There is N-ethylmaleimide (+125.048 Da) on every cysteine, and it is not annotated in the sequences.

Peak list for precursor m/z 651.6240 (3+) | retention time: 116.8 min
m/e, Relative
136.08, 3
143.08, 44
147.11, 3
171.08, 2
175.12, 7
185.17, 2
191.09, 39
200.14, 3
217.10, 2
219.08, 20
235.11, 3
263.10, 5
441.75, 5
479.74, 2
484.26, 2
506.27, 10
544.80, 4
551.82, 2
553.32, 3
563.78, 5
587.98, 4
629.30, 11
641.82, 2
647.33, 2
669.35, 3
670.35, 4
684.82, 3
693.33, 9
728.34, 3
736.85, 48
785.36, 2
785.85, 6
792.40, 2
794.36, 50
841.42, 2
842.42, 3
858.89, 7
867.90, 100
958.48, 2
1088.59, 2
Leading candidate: SMFDSQMDELREAHTR (0.99)
Mods: none
Molecular formula: C79H125N25O29S2
Monoisotopic mass: 1951.8516 Da
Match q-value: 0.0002
Taxon: Drosophila melanogaster
Peak annotations:
* 867.90 = y14(2+)
* 794.36 = y13(2+)
* 736.85 = y12(2+)
* 191.09 = a2
* 219.08 = b2
* 629.30 = y10(2+)
* 506.27 = y8(2+)
* 693.33 = y11(2+)
* 175.12 = y1
* 858.89 = y14-H2O(2+)
* 785.85 = y13-NH3(2+)
* 263.10 = internal-FD
* 441.75 = y7(2+)
* 563.78 = y9(2+)
* 235.11 = internal-FD-CO
* 728.34 = y12-NH3(2+)
* 684.82 = y11-NH3(2+)
* 785.36 = y13-H2O(2+)
* 484.26 = y4

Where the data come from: The material is from Drosophila melanogaster. Sample conditions: strain: S2R+; material: cells; genotype: control knockdown (lacZ dsRNA). Digestion protease: trypsin. Instrument = Q Exactive Plus; fragmentation = HCD.